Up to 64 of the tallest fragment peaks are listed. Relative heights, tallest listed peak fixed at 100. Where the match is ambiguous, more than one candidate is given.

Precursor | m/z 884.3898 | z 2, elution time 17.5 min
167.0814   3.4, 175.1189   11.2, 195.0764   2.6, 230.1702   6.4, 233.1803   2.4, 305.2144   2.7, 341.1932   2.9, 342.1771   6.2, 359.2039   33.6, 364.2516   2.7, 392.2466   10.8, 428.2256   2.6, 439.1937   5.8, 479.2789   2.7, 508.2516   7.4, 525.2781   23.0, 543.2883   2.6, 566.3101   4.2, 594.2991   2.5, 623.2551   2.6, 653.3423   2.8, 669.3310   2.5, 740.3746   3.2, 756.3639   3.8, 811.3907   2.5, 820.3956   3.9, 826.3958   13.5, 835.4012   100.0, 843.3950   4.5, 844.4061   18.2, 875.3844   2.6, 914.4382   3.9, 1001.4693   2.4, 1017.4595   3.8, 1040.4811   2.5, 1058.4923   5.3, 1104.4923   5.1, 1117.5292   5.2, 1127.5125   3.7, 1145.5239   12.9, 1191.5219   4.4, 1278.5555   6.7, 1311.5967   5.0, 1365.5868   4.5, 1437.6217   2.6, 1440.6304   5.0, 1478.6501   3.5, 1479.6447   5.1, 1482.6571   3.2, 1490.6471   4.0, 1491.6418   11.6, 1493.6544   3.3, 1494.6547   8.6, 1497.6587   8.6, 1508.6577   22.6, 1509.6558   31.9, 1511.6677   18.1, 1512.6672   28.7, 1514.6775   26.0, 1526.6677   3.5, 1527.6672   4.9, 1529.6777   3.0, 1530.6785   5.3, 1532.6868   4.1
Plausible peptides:
1. [+304.2071]-SSSSSSSSGSPS[+79.9663]PSR (prob. 99%)
Modifications: a TMTpro tag on the N-terminus and phosphorylation on S12
Theoretical neutral mass: 1766.7645 Da
Precursor error: +0.3 ppm
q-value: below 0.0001
Source protein: RNA-binding protein with serine-rich domain 1 (RNPS1, Q15287)
Protein positions: 114-128
Taxon: Homo sapiens
Measured neutral mass: 1766.765 Da
Order taken from the database: P11-S12, P13-S14
Matched peaks: {"175.1189": "y1", "305.2144": "intact tag", "341.1932": "y3-H2O", "342.1771": "y3-NH3", "359.2039": "y3", "364.2516": "a1", "392.2466": "b1", "428.2256": "y4-H3PO4", "479.2789": "b2", "525.2781": "y5-H3PO4", "566.3101": "b3", "623.2551": "y5", "653.3423": "b4", "669.3310": "y7-H3PO4", "740.3746": "b5", "756.3639": "y8-H3PO4", "835.4012": "precursor-H3PO4++", "843.3950": "y9-H3PO4", "875.3844": "precursor-H2O++", "914.4382": "b7", "1001.4693": "b8", "1017.4595": "y11-H3PO4", "1040.4811": "b9-H2O", "1058.4923": "b9", "1104.4923": "y12-H3PO4", "1117.5292": "a10", "1127.5125": "b10-H2O", "1145.5239": "b10", "1191.5219": "y13-H3PO4", "1278.5555": "y14-H3PO4", "1311.5967": "b12-H3PO4"}

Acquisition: The sample was taken from Homo sapiens. The sample: material: cortical organoids. The enzyme used for digestion was trypsin. The peptide ions were fragmented by HCD; the mass spectrometer was Orbitrap Fusion Lumos.